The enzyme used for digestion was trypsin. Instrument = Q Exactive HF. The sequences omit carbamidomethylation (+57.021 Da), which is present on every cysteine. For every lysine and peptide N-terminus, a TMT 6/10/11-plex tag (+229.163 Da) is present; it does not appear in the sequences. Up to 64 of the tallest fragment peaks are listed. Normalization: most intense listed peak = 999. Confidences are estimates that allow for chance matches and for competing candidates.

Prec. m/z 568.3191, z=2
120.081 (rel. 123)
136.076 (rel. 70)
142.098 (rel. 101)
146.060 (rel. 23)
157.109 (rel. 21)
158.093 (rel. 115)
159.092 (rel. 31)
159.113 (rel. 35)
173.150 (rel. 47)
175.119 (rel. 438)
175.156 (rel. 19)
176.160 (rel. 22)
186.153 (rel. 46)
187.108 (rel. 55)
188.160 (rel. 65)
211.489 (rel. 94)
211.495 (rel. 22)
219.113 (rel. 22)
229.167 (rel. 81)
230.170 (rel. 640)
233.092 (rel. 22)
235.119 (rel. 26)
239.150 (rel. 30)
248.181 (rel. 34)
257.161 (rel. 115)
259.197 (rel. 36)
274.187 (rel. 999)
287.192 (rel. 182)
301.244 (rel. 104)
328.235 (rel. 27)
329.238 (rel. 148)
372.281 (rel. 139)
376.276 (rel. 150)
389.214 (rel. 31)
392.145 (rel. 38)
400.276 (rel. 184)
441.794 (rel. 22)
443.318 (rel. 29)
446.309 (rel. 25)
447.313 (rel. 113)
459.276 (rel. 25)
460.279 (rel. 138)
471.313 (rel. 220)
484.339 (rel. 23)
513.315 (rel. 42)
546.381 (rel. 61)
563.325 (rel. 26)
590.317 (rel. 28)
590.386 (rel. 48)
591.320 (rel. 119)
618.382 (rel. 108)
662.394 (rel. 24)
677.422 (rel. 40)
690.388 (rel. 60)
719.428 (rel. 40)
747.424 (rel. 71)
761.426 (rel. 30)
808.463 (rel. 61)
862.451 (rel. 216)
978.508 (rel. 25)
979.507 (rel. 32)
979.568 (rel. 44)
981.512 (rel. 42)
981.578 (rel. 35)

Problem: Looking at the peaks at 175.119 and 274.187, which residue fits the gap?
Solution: The peaks are 99.068 apart, matching valine (V) with residue mass 99.068.

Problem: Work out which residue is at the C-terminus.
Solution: The residue is arginine (R).

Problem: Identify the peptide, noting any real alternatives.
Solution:
* GIAFEDVR | confident, 99%

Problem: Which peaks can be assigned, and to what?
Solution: 120.081 -> imm(F); 157.109 -> y1-H2O; 158.093 -> y1-NH3; 175.119 -> y1; 219.113 -> AF internal; 230.170 -> tag ion; 257.161 -> y2-NH3; 259.197 -> a1; 274.187 -> y2; 287.192 -> b1; 372.281 -> a2; 389.214 -> y3; 392.145 -> FED internal; 400.276 -> b2; 443.318 -> a3; 471.313 -> b3; 590.386 -> a4; 618.382 -> b4; 719.428 -> a5; 747.424 -> b5; 862.451 -> b6

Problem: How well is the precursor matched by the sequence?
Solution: m/z (calc) = 568.3191; error = 0.0 ppm.

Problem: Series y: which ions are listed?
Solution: y1, y2 and y3.

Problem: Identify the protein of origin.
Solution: Medium-chain specific acyl-CoA dehydrogenase, mitochondrial (Acadm, P45952), residues 249 to 256.

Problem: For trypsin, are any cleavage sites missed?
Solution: None were missed.